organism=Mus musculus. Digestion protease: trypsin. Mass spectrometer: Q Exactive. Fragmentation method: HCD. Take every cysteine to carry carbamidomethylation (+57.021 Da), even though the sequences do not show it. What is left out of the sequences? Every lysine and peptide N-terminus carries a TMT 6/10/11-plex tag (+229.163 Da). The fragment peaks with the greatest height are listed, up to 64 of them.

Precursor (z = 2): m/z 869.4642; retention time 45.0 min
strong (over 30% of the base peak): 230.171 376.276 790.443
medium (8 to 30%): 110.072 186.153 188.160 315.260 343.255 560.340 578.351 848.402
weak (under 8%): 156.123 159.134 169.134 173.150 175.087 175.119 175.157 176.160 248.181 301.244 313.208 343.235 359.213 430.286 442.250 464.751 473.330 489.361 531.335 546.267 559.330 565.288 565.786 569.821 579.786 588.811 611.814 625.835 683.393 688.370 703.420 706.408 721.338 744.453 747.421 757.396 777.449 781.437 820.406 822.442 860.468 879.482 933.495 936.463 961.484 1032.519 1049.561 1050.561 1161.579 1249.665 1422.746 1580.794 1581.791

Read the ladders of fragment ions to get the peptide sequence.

The precursor appears at m/z 869.4642 with charge 2+; its neutral mass is 1736.914 Da.

y ions: C-terminus first, starting mass water plus a proton (19.018):
y1 376.276: +357.258 = K(+229.16)
y(n) 578.351: +202.075 = tentatively A + M, or D + S, order unknown
y(n) 706.408: +128.057 = Q
y(n) 777.449: +71.041 = A
y(n) 1050.561: +273.112 = tentatively C(+57.02) + L/I, or S + W, order unknown
Last y ion to MH+: 687.36 = a gap of unknown composition

Series: b; read from: N-terminus; start: a proton (1.007):
b1 343.255: +342.248 = L/I with the terminal +229.16
b2 430.286: +87.031 = S
b3 559.330: +129.044 = E
b4 688.370: +129.040 = E
b5 848.402: +160.032 = C(+57.02)
b6 961.484: +113.082 = L/I
b7 1032.519: +71.035 = A
MH+ - H2O - last b ion: 687.39 = a gap of unknown composition

These steps get as far as LSEECLAQ(202.075 Da)K, leaving the gaps open. L stands for leucine or isoleucine, which have the same mass.

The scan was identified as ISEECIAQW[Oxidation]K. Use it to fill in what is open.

- W[Oxidation]: calculated 202.074, observed 202.075
The whole peptide comes to 1736.917 Da, against 1736.914 measured.

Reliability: 0.90
Peak assignments: intact tag 230.171, a1 315.260, b1 343.255, y1 376.276, b2 430.286, a3 531.335, b3 559.330, y2-H2O 560.340, y2 578.351, b4 688.370, y3 706.408, y4 777.449, a5 820.406, b5 848.402, precursor-H2O++ 860.468, a6 933.495, b6 961.484, b7 1032.519, y6 1050.561